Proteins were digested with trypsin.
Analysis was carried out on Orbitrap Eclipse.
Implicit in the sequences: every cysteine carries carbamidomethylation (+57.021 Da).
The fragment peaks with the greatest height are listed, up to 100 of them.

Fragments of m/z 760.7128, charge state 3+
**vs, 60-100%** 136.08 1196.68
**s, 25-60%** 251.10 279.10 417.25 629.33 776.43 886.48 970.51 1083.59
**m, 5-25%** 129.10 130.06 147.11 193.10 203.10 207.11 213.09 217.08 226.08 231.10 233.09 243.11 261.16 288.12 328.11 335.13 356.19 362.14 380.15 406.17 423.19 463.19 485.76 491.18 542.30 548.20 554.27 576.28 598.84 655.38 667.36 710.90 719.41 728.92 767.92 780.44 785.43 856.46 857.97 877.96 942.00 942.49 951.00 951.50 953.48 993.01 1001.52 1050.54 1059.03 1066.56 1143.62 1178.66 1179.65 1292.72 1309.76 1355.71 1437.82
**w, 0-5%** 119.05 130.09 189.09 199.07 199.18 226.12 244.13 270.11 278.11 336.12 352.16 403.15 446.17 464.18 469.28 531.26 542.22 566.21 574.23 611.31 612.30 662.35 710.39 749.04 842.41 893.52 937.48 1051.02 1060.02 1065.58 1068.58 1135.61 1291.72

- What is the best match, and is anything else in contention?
  1) YDTEGYNQILLNARPN(+0.98)GVNK, probability 98%

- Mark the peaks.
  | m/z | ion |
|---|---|
| 147.11 | y1 |
| 261.16 | y2 |
| 417.25 | y4 |
| 629.33 | y6 |
| 785.43 | y7 |
| 856.46 | y8 |
| 970.51 | y9 |
| 485.76 | y9++ |
| 1083.59 | y10 |
| 542.30 | y10++ |
| 1196.68 | y11 |
| 598.84 | y11++ |
| 1309.76 | y12 |
| 655.38 | y12++ |
| 1437.82 | y13 |
| 719.41 | y13++ |
| 776.43 | y14++ |
| 857.97 | y15++ |
| 886.48 | y16++ |
| 951.00 | y17++ |
| 1001.52 | y18++ |
| 1059.03 | y19++ |
| 279.10 | b2 |
| 380.15 | b3 |
| 566.21 | b5 |
| 129.10 | y1-H2O |
| 130.09 | y1-NH3 |
| 244.13 | y2-NH3 |
| 612.30 | y6-NH3 |
| 953.48 | y9-NH3 |
| 1066.56 | y10-NH3 |
| 1179.65 | y11-NH3 |
| 710.90 | y13-NH3++ |
| 767.92 | y14-NH3++ |
| 877.96 | y16-NH3++ |
| 942.00 | y17-H2O++ |
| 942.49 | y17-NH3++ |
| 993.01 | y18-NH3++ |
| 362.14 | b3-H2O |
| 491.18 | b4-H2O |
| 548.20 | b5-H2O |
| 251.10 | a2 |
| 189.09 | int(DT-CO) |
| 199.07 | int(DT-H2O) |
| 203.10 | int(TE-CO) |
| 213.09 | int(PN(+0.98)) |
| 217.08 | int(DT) |
| 231.10 | int(TE) |
| 243.11 | int(NQ) |
| 270.11 | int(PN(+0.98)G) |
| 278.11 | int(YN) |
| 288.12 | int(TEG) |
| 335.13 | int(GYN) |
| 356.19 | int(NQI) |
| 403.15 | int(DTEG) |
| 406.17 | int(YNQ) |
| 463.19 | int(GYNQ) |
| 464.18 | int(EGYN) |
| 469.28 | int(NQIL) |
| 136.08 | imm(Y) |
| 951.50 | y17++ isotope |

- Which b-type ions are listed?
  b2, b3 and b5.

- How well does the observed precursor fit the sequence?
  Expected m/z 760.7134; deviation -0.7 ppm.

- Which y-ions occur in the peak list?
  y1, y2, y4, y6, y7, y8, y9, y10, y11, y12, y13, y14, y15, y16, y17, y18 and y19.